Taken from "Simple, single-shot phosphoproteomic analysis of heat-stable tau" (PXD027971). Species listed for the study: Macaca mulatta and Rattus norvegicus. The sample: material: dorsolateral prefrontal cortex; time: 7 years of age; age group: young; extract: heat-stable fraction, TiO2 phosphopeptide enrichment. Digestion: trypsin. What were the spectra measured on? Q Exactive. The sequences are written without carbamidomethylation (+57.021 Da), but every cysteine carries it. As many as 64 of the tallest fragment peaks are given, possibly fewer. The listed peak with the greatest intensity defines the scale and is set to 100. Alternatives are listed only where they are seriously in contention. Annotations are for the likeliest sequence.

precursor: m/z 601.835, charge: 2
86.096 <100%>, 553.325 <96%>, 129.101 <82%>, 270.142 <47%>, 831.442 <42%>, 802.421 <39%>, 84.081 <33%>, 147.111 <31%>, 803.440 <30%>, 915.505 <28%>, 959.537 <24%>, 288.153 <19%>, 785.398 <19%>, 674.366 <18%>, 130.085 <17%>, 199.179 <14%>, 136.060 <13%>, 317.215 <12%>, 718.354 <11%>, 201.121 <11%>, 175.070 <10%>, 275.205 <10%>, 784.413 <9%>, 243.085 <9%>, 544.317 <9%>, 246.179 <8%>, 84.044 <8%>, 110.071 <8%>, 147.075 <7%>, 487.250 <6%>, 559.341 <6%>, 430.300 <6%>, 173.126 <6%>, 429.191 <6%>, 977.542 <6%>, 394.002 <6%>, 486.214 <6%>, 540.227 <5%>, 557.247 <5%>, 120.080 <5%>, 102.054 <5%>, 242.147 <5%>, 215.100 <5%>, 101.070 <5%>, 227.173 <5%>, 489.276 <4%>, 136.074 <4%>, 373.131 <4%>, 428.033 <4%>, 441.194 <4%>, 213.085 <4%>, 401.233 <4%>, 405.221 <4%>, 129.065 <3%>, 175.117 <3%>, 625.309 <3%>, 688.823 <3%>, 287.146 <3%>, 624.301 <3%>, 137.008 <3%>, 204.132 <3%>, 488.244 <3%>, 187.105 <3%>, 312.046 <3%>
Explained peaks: [(147.11, "y1"), (246.18, "y2"), (317.22, "y3"), (430.30, "y4"), (559.34, "y5"), (674.37, "y6"), (802.42, "y7"), (915.51, "y8"), (175.07, "b2"), (288.15, "b3"), (401.23, "b4"), (129.10, "y1-H2O"), (130.09, "y1-NH3"), (784.41, "y7-H2O"), (785.40, "y7-NH3"), (270.14, "b3-H2O"), (147.08, "a2"), (173.13, "internal SL-CO"), (199.18, "internal LI-CO"), (201.12, "internal SL"), (227.17, "internal LI"), (242.15, "internal IQ"), (373.13, "internal QDE"), (429.19, "internal DEIA"), (486.21, "internal IQDE"), (84.04, "imm. E-H2O"), (84.08, "imm. K-NH3"), (86.10, "imm. L/I"), (101.07, "imm. Q"), (102.05, "imm. E")]
Possible peptides:
1) SSLIQDEIAVK, 99%
Molecular formula: C52H91N13O19
Calculated mass: 1201.6554 Da
Explained intensity: 62%
Neutral mass: 1201.655 Da